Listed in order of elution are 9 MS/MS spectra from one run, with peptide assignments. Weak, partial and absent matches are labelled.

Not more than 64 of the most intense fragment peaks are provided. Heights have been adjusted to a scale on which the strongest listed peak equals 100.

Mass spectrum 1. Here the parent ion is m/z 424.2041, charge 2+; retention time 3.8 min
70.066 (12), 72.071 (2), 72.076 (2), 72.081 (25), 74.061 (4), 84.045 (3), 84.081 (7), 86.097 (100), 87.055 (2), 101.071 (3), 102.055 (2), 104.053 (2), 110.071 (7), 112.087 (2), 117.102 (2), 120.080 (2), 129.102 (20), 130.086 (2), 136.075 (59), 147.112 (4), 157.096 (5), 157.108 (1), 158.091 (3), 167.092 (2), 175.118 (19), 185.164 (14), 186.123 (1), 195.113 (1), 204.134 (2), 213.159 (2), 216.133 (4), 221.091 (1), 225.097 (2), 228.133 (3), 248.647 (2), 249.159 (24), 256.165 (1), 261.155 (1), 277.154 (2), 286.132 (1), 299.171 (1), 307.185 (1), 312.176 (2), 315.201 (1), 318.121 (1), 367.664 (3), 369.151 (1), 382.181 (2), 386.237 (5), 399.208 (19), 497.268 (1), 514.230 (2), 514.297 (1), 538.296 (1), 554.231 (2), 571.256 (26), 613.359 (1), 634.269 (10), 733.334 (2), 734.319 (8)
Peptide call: LYGDSHR
How sure: 0.99
Close rivals: -
Labelled peaks:
m/z 175.118: y1
m/z 312.176: y2
m/z 399.208: y3
m/z 514.230: y4
m/z 571.256: y5
m/z 286.132: y5^2+
m/z 734.319: y6
m/z 367.664: y6^2+
m/z 277.154: b2
m/z 157.108: y1-H2O
m/z 158.091: y1-NH3
m/z 382.181: y3-NH3
m/z 554.231: y5-NH3
m/z 249.159: a2
m/z 221.091: int(YG)
m/z 225.097: int(SH)
m/z 86.097: L/I immonium
m/z 110.071: H immonium
m/z 112.087: R-NH3 immonium
m/z 136.075: Y immonium

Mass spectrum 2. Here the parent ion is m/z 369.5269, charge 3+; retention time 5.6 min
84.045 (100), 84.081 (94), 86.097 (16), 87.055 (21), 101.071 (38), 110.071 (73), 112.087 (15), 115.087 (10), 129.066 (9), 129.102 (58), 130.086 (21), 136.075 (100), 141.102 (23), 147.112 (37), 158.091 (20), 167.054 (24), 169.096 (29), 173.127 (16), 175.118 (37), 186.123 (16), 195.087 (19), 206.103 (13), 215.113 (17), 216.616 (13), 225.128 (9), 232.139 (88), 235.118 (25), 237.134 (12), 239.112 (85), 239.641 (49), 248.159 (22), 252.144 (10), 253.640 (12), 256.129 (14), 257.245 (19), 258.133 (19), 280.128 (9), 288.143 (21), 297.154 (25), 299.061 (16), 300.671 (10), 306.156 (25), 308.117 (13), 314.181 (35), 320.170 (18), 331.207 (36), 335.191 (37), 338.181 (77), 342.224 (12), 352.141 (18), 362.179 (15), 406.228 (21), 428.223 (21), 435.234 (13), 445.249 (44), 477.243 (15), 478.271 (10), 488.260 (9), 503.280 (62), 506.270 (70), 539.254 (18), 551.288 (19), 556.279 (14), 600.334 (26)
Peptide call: KANYGQNVGR
How sure: 0.99
Close rivals: -
Labelled peaks:
m/z 175.118: y1
m/z 232.139: y2
m/z 331.207: y3
m/z 445.249: y4
m/z 314.181: b3
m/z 477.243: b4
m/z 158.091: y1-NH3
m/z 215.113: y2-NH3
m/z 428.223: y4-NH3
m/z 556.279: y5-NH3
m/z 297.154: b3-NH3
m/z 84.045: Q-NH3 immonium
m/z 84.081: K-NH3 immonium
m/z 87.055: N immonium
m/z 101.071: Q immonium
m/z 112.087: R-NH3 immonium
m/z 136.075: Y immonium
Looks chimeric with: TVHPAPPASTK, charge 3, m/z 369.20; its peaks: y1 147.112, y2 248.159, y3 335.191, b3 338.181, y4 406.228, b4 435.234, y5 503.280, b5 506.270, y6 600.334

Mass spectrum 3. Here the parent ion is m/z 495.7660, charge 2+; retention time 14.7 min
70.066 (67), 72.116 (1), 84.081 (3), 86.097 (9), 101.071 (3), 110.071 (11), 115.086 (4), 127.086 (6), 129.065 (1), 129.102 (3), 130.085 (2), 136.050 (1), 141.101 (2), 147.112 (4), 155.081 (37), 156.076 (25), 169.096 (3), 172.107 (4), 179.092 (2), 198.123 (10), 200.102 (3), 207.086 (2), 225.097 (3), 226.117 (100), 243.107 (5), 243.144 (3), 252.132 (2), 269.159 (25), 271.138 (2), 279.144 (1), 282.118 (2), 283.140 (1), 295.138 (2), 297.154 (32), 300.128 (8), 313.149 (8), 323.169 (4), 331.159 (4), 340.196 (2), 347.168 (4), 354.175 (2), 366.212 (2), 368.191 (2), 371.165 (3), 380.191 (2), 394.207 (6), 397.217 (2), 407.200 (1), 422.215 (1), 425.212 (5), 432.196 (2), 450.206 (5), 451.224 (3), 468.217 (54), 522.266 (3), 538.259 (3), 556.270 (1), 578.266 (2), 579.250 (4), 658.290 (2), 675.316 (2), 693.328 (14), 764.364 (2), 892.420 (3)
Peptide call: LGEMKDAVK
How sure: 0.60
Close rivals: other (0.40)
Labelled peaks:
m/z 147.112: y1
m/z 129.102: y1-H2O
m/z 130.085: y1-NH3
m/z 271.138: b5-H2O^2+
m/z 84.081: K-NH3 immonium
m/z 86.097: L/I immonium

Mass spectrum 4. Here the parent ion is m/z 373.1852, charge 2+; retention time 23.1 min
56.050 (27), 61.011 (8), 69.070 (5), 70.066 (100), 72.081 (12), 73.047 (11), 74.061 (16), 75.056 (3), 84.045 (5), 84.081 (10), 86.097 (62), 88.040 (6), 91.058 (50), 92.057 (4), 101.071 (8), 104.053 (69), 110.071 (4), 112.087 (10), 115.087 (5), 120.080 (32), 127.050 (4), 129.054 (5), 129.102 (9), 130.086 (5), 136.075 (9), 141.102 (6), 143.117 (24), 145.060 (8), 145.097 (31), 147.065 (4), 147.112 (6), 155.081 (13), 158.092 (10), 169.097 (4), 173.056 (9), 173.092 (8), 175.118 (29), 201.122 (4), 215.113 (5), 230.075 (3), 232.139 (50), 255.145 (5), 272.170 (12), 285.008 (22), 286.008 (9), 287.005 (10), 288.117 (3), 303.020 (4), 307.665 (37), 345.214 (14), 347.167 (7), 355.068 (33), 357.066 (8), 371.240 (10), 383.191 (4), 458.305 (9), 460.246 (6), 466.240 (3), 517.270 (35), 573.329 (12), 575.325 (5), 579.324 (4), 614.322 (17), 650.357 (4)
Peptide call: MPGIDGR
How sure: 0.99
Close rivals: -
Labelled peaks:
m/z 175.118: y1
m/z 232.139: y2
m/z 347.167: y3
m/z 460.246: y4
m/z 517.270: y5
m/z 614.322: y6
m/z 307.665: y6^2+
m/z 158.092: y1-NH3
m/z 215.113: y2-NH3
m/z 145.060: int(DG-CO)
m/z 155.081: int(PG)
m/z 173.056: int(DG)
m/z 383.191: int(PGID)
m/z 70.066: P immonium
m/z 86.097: L/I immonium
m/z 88.040: D immonium
m/z 104.053: M immonium
m/z 112.087: R-NH3 immonium

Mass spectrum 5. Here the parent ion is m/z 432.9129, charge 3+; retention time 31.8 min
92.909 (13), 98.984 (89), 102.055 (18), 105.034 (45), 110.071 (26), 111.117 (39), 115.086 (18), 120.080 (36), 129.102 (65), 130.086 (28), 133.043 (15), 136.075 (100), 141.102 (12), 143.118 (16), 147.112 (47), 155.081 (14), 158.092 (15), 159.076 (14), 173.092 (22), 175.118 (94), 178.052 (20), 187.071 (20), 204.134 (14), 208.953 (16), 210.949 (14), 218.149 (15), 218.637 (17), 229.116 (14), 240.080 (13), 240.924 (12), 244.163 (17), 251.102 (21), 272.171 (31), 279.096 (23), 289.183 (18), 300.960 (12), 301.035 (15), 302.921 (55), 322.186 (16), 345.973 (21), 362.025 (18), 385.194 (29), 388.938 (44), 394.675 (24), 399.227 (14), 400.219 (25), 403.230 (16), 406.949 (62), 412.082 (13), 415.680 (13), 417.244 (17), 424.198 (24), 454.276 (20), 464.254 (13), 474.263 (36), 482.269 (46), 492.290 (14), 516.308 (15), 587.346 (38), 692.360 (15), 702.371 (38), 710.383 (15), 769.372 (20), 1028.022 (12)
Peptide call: ERPVLDAVQAAK
How sure: 0.99
Close rivals: -
Labelled peaks:
m/z 147.112: y1
m/z 218.149: y2
m/z 289.183: y3
m/z 417.244: y4
m/z 516.308: y5
m/z 587.346: y6
m/z 702.371: y7
m/z 482.269: b4
m/z 710.383: b6
m/z 129.102: y1-H2O
m/z 130.086: y1-NH3
m/z 400.219: y4-NH3
m/z 399.227: y8-H2O^2+
m/z 464.254: b4-H2O
m/z 692.360: b6-H2O
m/z 102.055: a1
m/z 454.276: a4

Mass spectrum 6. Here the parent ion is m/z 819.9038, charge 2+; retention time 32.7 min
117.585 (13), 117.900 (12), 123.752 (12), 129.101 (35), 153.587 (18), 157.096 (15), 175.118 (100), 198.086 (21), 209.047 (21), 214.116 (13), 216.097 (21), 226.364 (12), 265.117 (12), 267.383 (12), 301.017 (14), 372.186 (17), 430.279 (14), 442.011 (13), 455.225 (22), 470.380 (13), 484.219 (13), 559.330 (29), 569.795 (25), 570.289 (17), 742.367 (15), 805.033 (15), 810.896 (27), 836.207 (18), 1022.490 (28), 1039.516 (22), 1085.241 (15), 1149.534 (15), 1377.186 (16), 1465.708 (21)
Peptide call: GVNTEVYTTDEVRR
How sure: 0.90
Close rivals: -
Labelled peaks:
m/z 175.118: y1
m/z 559.330: y4
m/z 1039.516: y8
m/z 569.795: y9^2+
m/z 157.096: b2
m/z 372.186: b4
m/z 1022.490: y8-NH3
m/z 129.101: a2
m/z 810.896: prec-H2O^2+
m/z 198.086: int(NT-H2O)
m/z 214.116: int(VN)
m/z 216.097: int(NT)
m/z 265.117: int(YT)

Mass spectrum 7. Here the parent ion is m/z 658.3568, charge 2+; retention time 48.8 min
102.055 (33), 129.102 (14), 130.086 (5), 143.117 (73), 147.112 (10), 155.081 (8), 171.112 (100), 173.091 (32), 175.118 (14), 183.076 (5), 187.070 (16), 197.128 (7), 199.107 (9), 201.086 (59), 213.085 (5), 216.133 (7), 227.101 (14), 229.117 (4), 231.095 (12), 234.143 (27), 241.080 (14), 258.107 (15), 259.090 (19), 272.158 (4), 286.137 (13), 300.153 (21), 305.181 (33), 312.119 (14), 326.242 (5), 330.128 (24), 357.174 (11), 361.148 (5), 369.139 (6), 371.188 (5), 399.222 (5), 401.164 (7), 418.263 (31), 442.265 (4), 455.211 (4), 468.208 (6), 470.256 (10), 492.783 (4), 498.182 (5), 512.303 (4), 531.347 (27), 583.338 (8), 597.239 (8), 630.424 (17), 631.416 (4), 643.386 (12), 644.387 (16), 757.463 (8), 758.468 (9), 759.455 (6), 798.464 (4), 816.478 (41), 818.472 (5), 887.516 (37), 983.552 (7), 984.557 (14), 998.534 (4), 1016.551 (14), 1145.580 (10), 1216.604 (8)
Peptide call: VAEEAGEVLLASK
How sure: 0.99
Close rivals: -
Labelled peaks:
m/z 147.112: y1
m/z 234.143: y2
m/z 305.181: y3
m/z 418.263: y4
m/z 531.347: y5
m/z 759.455: y7
m/z 816.478: y8
m/z 887.516: y9
m/z 1016.551: y10
m/z 171.112: b2
m/z 300.153: b3
m/z 129.102: y1-H2O
m/z 130.086: y1-NH3
m/z 216.133: y2-H2O
m/z 798.464: y8-H2O
m/z 143.117: a2
m/z 272.158: a3
m/z 173.091: int(AE-CO)
m/z 183.076: int(AE-H2O)
m/z 187.070: int(GE)
m/z 201.086: int(AE)
m/z 229.117: int(EV)
m/z 231.095: int(EE-CO)
m/z 241.080: int(EE-H2O)
m/z 258.107: int(EAG)
m/z 259.090: int(EE)
m/z 286.137: int(GEV)
m/z 312.119: int(AEE-H2O)
m/z 326.242: int(VLL)
m/z 330.128: int(AEE)
m/z 357.174: int(AGEV)
m/z 399.222: int(GEVL)
m/z 401.164: int(AEEA)
m/z 102.055: E immonium

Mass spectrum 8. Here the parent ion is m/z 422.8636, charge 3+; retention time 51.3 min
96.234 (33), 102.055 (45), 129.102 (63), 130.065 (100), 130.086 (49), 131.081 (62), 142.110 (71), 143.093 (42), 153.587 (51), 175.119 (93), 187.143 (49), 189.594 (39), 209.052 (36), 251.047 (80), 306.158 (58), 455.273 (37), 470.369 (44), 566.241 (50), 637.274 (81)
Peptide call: SATADALAMEMR
How sure: 0.90
Close rivals: -
Labelled peaks:
m/z 175.119: y1
m/z 306.158: y2
m/z 566.241: y4
m/z 637.274: y5
m/z 131.081: a2
m/z 102.055: E immonium

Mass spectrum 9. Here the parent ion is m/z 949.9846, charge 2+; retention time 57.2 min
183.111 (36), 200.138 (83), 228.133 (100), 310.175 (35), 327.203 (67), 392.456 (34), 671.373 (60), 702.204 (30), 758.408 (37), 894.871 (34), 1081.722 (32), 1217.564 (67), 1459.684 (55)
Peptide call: QVVILEADDASSPEQAVK
How sure: 0.90
Close rivals: -
Labelled peaks:
m/z 671.373: y6
m/z 758.408: y7
m/z 1217.564: y12
m/z 1459.684: y14
m/z 228.133: b2
m/z 327.203: b3
m/z 310.175: b3-NH3
m/z 200.138: a2

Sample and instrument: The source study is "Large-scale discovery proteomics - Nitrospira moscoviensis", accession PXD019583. The sample comes from Nitrospira moscoviensis. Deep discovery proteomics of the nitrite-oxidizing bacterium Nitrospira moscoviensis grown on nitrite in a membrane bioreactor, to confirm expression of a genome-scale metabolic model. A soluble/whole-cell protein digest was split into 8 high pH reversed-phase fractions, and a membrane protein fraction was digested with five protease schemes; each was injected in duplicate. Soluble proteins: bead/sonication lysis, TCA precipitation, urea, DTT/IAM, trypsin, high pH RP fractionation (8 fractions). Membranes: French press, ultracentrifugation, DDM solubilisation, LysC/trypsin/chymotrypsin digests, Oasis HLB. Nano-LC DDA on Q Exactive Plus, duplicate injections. Sample conditions: run type: fraction series; strain: M-1; genome: NZ_CP011801.1; material: cells; medium: NOB mineral salts medium with nitrite; setting: membrane bioreactor, steady state; extract: soluble protein fraction, high pH reversed-phase fractionated; fraction: high pH fraction 2. Digestion: trypsin.